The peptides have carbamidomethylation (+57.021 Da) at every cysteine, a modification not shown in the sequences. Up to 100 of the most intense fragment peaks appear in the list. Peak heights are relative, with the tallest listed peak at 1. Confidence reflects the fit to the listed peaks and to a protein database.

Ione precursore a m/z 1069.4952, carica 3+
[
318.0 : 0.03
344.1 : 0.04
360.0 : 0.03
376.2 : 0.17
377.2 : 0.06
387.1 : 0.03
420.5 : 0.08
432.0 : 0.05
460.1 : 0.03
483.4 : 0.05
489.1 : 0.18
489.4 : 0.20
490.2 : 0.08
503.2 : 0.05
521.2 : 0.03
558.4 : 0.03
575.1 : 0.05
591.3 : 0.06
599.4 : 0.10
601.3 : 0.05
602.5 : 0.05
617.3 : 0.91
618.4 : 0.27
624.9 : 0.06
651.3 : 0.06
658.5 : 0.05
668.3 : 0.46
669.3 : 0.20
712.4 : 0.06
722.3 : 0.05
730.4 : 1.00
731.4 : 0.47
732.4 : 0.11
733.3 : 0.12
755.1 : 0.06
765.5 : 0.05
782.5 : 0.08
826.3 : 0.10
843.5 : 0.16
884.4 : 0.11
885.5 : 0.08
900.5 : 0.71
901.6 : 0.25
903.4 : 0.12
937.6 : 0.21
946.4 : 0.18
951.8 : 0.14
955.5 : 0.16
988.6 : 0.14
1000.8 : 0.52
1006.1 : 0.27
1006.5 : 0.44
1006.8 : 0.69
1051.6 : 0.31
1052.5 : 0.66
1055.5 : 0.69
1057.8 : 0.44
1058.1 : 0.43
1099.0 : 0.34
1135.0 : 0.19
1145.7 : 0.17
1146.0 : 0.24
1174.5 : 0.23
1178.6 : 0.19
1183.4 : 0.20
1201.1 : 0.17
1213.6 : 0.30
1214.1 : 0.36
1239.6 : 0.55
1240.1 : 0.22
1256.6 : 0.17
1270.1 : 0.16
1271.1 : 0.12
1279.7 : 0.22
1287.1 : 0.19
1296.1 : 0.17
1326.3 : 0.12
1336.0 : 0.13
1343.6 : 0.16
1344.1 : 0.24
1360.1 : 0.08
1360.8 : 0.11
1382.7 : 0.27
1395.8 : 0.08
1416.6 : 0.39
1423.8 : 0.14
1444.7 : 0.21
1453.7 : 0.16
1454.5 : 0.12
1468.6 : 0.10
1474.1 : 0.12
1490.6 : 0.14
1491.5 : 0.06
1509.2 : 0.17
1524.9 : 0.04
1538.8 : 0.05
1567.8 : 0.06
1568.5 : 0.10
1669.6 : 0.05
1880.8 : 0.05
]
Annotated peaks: y3 = 376.2; y4 = 489.4; y5 = 617.3; y6 = 730.4; y7 = 843.5; y8 = 900.5; y10 = 1178.6; y11 = 1279.7; y13 = 1423.8; y14 = 1538.8; y20^2+ = 1099.0; y23^2+ = 1270.1; y24^2+ = 1344.1; b4 = 521.2; b5 = 668.3; b6 = 782.5; b10 = 1183.4; b12 = 1453.7; b13 = 1567.8; b23^2+ = 1296.1; b25^2+ = 1416.6; y5-H2O = 599.4; b4-H2O = 503.2; b5-NH3 = 651.3; y17^2+ or b17-H2O^2+ = 955.5; b18-H2O^2+ or y27^3+ = 1006.1; b23-NH3^2+ or b23-H2O^2+ = 1287.1; y4 iso1 = 490.2; y5 iso1 = 618.4; b5 iso1 = 669.3; y6 iso1 = 731.4; y8 iso1 = 901.6; b12 iso1 = 1454.5
Peptide matches:
1. (carb)-FESNFNTQATNRNTDGSTDYGILQINSR | 85%
2. another sequence or form | 15%
Mods: carbamylation on the N-terminus
Formula: C133H204N42O51
Calculated mass: 3205.4661 Da
Mass error: -0.7 ppm
Cleavages seen: 17 of 27
Source protein: Lysozyme C (LYZ, P00698)
Protein positions: 52-79
Order taken from the database: F1-N4, T7-Q8, A9-T10, N11-R12, G16-S17, D19-Y20, N26-R28

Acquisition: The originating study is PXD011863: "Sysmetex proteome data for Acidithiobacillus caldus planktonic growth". The biological source of the sample is Acidithiobacillus caldus. Recorded for this sample: material: planktonic cells. Proteins were cut into peptides with trypsin. These spectra were measured on LTQ Orbitrap Elite. The fragment scans are low resolution (about ±0.5 m/z).